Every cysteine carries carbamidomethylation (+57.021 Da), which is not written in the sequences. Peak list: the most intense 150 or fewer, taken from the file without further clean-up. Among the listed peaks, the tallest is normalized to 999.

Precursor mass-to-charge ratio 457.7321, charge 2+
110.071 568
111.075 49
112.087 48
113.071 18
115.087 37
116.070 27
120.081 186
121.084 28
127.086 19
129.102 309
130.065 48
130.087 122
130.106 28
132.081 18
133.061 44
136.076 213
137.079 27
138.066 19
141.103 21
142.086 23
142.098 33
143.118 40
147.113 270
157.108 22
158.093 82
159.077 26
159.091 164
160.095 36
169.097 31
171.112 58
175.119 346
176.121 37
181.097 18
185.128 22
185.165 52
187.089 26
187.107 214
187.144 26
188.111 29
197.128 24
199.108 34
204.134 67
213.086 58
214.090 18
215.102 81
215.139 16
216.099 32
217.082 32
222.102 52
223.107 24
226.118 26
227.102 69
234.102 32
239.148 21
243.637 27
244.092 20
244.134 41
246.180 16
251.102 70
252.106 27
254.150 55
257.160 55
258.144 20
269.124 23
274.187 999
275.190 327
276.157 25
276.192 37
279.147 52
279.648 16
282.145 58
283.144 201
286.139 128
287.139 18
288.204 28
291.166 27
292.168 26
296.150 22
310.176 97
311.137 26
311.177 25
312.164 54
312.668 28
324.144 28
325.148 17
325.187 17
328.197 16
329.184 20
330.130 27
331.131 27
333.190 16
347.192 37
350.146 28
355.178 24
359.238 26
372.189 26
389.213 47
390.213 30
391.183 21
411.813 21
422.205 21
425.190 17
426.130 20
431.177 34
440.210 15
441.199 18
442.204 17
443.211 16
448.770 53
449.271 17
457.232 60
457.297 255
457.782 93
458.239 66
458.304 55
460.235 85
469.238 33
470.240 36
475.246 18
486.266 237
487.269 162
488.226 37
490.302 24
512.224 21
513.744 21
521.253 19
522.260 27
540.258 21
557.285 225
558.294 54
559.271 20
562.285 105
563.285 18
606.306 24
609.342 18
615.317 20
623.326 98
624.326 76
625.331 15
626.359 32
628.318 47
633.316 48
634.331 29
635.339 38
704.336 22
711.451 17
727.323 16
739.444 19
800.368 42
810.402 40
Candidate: [Gln->pyro-Glu]-QGLASQAEK
Match probability: 0.90
Lower-ranked matches: n/a
Modifications: cyclisation to pyroglutamate on the N-terminus
Chemical formula: C38H63N11O15
Theoretical neutral mass: 913.4505 Da
Mass error: -0.9 ppm
Share of listed intensity explained: 13%
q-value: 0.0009
Order not shown by the fragments: Q1-L3
Fragment annotation: 129.102 (y1-H2O), 130.087 (y1-NH3), 130.106 (y1-H2O iso1), 147.113 (y1), 254.150 (a3), 258.144 (y2-H2O), 276.157 (y2), 282.145 (b3), 329.184 (y3-H2O), 347.192 (y3), 422.205 (b5-H2O), 440.210 (b5), 475.246 (y4), 562.285 (y5), 563.285 (y5 iso1), 615.317 (y6-H2O), 633.316 (y6)

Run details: Protein digestion was performed with trypsin. Instrument: Q Exactive (fragmentation by HCD).